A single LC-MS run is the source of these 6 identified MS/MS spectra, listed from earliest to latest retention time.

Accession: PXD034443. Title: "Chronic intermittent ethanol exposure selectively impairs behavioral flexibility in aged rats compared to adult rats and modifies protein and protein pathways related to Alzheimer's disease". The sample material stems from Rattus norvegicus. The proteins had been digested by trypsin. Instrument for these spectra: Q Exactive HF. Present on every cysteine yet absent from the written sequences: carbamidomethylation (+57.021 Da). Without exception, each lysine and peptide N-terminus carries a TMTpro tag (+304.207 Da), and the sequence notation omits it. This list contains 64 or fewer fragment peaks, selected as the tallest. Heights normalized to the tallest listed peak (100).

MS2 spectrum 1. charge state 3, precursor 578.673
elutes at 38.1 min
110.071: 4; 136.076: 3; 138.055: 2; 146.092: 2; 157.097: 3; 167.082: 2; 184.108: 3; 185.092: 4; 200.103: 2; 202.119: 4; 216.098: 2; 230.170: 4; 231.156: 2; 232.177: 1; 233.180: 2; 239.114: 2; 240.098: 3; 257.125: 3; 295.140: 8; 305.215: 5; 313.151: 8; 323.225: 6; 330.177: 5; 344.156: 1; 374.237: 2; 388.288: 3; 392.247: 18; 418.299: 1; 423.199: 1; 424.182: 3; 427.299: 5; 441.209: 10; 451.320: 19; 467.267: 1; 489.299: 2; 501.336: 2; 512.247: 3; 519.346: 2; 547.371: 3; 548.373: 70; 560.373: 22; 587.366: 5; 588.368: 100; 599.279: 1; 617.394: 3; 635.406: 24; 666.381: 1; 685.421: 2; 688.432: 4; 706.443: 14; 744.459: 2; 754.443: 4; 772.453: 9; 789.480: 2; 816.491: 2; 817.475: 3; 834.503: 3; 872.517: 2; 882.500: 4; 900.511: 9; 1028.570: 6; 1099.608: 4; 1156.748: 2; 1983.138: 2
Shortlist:
* SPVPSQQASPK, 0.99
Cleavages seen: 10 of 10
Order not fixed by the main ion series: none
Fragment assignments:
588.368  b3
548.373  y2
635.406  y3
560.373  a3
451.320  y1
392.247  b1
706.443  y4
441.209  internal PSQQ
772.453  b5
900.511  b6
313.151  internal PSQ
295.140  internal PSQ-18
1028.570  b7
305.215  whole tag
754.443  b5-18
185.092  internal PS
1099.608  b8
688.432  y4-18
882.500  b6-18
157.097  internal PS-28
817.475  y5-17
257.125  internal QQ
834.503  y5
617.394  y3-18
512.247  internal PSQQA
167.082  internal PS-18
200.103  internal QA
816.491  y5-18
216.098  internal SQ
685.421  b4
872.517  a6
489.299  b2
744.459  a5
599.279  internal PSQQAS
344.156  internal SQQ

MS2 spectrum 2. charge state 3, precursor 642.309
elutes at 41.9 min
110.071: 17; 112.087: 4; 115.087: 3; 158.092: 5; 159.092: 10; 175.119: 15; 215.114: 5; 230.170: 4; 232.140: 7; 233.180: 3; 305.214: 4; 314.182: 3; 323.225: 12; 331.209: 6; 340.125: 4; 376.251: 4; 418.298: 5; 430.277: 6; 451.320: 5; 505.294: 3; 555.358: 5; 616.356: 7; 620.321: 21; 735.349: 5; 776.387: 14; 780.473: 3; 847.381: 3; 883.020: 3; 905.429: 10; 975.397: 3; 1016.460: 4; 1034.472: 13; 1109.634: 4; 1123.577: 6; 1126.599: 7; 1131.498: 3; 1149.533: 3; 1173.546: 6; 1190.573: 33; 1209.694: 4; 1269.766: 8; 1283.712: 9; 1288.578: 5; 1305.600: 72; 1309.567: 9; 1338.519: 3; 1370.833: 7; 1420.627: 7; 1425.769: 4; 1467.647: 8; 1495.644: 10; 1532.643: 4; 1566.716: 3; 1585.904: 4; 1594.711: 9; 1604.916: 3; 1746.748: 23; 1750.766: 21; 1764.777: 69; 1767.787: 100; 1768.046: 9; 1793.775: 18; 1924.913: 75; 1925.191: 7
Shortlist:
* AEDDREECWVVGR, 0.99
Cleavages seen: 12 of 12
Order not fixed by the main ion series: none
Fragment assignments:
1924.913  prec
1305.600  y10
1190.573  y9
620.321  b3
175.119  y1
776.387  y6
1034.472  y8
159.092  imm W
1495.644  b9
905.429  y7
1309.567  b8
1594.711  b10
1467.647  a9
232.140  y2
1420.627  y11
616.356  y5
331.209  y3
430.277  y4
1173.546  y9-17
158.092  y1-17
1288.578  y10-17
735.349  b4
215.114  y2-17
305.214  whole tag
376.251  b1
112.087  imm R-17
1532.643  y12-17
1016.460  y8-18
505.294  b2
314.182  y3-17
1566.716  a10
1149.533  b7

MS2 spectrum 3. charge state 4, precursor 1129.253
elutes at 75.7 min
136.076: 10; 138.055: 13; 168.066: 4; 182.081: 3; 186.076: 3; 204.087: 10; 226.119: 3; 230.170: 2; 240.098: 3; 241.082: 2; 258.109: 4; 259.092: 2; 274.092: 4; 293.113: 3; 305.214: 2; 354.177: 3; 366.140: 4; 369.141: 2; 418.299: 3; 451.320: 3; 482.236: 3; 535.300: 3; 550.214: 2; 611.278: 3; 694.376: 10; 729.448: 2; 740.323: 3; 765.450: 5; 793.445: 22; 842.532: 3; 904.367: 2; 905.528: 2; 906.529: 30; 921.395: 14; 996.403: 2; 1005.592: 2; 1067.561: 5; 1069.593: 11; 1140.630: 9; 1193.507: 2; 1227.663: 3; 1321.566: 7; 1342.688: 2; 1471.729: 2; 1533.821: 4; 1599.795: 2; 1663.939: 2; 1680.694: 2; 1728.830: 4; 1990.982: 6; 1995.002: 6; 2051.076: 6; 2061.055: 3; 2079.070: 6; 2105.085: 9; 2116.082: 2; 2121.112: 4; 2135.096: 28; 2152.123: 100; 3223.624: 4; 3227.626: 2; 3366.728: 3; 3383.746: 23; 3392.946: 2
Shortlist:
* LM[Oxidation]EVLYASDEQEGQTEEPEVEEQTHDQQPQQQEEY, 0.90
Cleavages seen: 13 of 34
Order not fixed by the main ion series: M2-E3, G13-Q28, P29-E34
Fragment assignments:
906.529  b5
793.445  b4
921.395  y7
1069.593  b6
694.376  b3
136.076  imm Y
1140.630  b7
765.450  a4
1728.830  b12
182.081  y1
293.113  y2-18
354.177  internal QQP
611.278  internal PQQQE
740.323  internal PQQQEE
842.532  b5-64
1227.663  b8
482.236  internal QQPQ
418.299  b1
729.448  b4-64
1342.688  b9
904.367  y7-17
1471.729  b10
1005.592  b6-64
1599.795  b11
550.214  y4-18
305.214  whole tag

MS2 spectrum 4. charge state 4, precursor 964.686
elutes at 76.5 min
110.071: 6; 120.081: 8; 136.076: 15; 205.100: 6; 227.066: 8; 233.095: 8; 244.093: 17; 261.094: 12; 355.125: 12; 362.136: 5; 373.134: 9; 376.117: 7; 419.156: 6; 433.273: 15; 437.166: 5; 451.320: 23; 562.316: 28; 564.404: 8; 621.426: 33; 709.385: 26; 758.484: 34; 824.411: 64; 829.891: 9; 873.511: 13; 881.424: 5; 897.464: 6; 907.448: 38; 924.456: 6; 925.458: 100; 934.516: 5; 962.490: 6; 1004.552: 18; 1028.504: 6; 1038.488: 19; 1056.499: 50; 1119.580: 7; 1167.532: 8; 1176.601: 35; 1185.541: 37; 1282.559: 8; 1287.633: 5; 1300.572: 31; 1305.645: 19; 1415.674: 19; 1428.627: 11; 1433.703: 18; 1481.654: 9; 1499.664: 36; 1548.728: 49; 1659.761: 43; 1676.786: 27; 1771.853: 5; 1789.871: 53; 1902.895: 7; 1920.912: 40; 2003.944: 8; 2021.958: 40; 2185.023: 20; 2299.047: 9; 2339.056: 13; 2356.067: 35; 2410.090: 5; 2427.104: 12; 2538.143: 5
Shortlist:
* QEFDTMEDQAGDYTMLQDQEGDMDHGLK, 0.99
Cleavages seen: 26 of 27
Order not fixed by the main ion series: G11-D12
Fragment assignments:
925.458  b5
824.411  b4
1789.871  y13
1056.499  b6
1548.728  y11
1659.761  y12-17
1920.912  y14
2021.958  y15
907.448  b5-18
1185.541  b7
1499.664  b10
1176.601  y8
758.484  y4
621.426  y3
1300.572  b8
562.316  b2
1676.786  y12
709.385  b3
451.320  y1
2185.023  y16
1038.488  b6-18
1305.645  y9
1004.552  y6
1433.703  y10
244.093  internal DQ
136.076  imm Y
433.273  b1
873.511  y5
2339.056  y18-18
355.125  internal EDQ-18
1428.627  b9
1481.654  b10-18
829.891  y12-18^2
373.134  internal EDQ
564.404  y2
2003.944  y15-18
233.095  internal TM
1282.559  b8-18
1167.532  b7-18
120.081  imm F
376.117  internal MED
1119.580  y7
1902.895  y14-18
897.464  a5
1028.504  a6
205.100  internal TM-28
110.071  imm H
1771.853  y13-18
2410.090  y19-18
362.136  internal TME
437.166  internal GDYT
1287.633  y9-18
2538.143  y20-18

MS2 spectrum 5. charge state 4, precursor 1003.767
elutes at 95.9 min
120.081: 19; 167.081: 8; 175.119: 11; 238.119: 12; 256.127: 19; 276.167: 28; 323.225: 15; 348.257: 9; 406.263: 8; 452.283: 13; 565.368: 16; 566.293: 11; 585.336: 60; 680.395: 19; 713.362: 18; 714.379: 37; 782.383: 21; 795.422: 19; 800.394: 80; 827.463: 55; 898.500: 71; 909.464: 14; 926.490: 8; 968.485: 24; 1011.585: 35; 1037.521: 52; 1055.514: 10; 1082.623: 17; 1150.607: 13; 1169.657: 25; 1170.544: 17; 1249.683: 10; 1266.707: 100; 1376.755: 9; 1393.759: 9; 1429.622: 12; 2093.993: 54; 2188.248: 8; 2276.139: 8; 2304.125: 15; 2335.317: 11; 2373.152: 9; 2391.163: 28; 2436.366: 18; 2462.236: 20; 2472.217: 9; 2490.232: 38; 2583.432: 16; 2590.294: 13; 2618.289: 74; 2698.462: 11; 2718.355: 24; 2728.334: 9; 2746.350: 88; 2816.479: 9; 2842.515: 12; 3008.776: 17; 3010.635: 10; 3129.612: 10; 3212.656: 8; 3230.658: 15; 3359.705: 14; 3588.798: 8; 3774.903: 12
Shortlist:
* TCFSPASDGSDFTFLRPLSVQQPSALALEPEALR, 0.99
Cleavages seen: 26 of 33
Order not fixed by the main ion series: P5-A6, G9-S10, L15-R16, P17-L18, P30-L33
Fragment assignments:
1266.707  y12
2746.350  b22
800.394  b4
2618.289  b21
898.500  y8
585.336  y5
827.463  y7
2093.993  b16
2490.232  b20
714.379  y6
1011.585  y9
2391.163  b19
1169.657  y11
2718.355  a22
968.485  b6
782.383  b4-18
2462.236  a20
256.127  internal SPA
120.081  imm F
2436.366  y22
713.362  b3
1082.623  y10
1170.544  b8
2583.432  y23
2304.125  b18
2590.294  a21
1429.622  b11
2842.515  y26
238.119  internal SPA-18
175.119  y1
566.293  b2
2335.317  y21
2698.462  y24
1055.514  b7
1249.683  y12-17
2728.334  b22-18
2472.217  b20-18
2373.152  b19-18
1376.755  y13-18
406.263  b1
2276.139  a18
3588.798  y33-18
2188.248  y20
3212.656  y30

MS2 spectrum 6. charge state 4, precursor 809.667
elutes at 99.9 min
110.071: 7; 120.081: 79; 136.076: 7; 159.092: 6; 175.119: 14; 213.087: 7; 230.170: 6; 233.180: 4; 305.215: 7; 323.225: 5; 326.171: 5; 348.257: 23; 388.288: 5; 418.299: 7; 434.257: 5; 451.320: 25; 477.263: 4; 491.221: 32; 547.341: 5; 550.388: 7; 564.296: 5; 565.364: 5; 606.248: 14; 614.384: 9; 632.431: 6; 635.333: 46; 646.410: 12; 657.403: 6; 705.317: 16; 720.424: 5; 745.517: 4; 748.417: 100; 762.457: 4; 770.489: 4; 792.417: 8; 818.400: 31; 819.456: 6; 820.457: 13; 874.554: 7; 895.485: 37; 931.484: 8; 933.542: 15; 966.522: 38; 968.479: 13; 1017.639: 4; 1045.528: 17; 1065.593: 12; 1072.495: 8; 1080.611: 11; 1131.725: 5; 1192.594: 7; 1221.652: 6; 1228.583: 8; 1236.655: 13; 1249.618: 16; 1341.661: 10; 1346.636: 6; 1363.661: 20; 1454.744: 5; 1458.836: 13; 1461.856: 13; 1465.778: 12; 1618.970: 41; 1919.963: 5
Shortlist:
* LLTLEQPQGDSMMTCEQAQLLANLAR, 0.90
Cleavages seen: 7 of 25
Order not fixed by the main ion series: L2-T3, Q6-Q19, L21-A25
Fragment assignments:
175.119  y1
1080.611  y10-17
305.215  whole tag
874.554  b5
418.299  b1
632.431  b3
657.403  y6
745.517  b4
770.489  y7